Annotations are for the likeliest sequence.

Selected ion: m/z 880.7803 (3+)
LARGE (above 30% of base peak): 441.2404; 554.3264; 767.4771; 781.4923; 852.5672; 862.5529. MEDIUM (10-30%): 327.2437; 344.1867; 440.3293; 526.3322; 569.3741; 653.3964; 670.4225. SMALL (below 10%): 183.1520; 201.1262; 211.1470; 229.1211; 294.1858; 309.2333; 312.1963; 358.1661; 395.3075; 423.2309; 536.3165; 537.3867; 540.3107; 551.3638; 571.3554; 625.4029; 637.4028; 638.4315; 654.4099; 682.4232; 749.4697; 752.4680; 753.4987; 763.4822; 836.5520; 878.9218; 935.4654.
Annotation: 294.1858 is y2 +FK | 878.9218 is y16++ | 935.4654 is y17++ +L | 229.1211 is b2 +EV | 358.1661 is b3 +E | 201.1262 is a2
Rank 1: EVEVNTVLSN[+0.9840]SFGFGGHNAC[+57.0215]LIFK
Assignment confidence: very weak, 25%
Not ruled out: EVEVNTVLSNSFGFGGHN[+0.9840]AC[+57.0215]LIFK, very weak, 25%
Observed mass: 2639.319 Da

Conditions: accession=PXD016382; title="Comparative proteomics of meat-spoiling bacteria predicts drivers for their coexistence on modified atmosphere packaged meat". Recorded for this sample: material: bacterial cells; medium: meat simulation medium; time: exponential growth phase. Enzyme used for proteolysis: trypsin. Spectra were acquired by HCD fragmentation; the instrument was Q Exactive HF-X.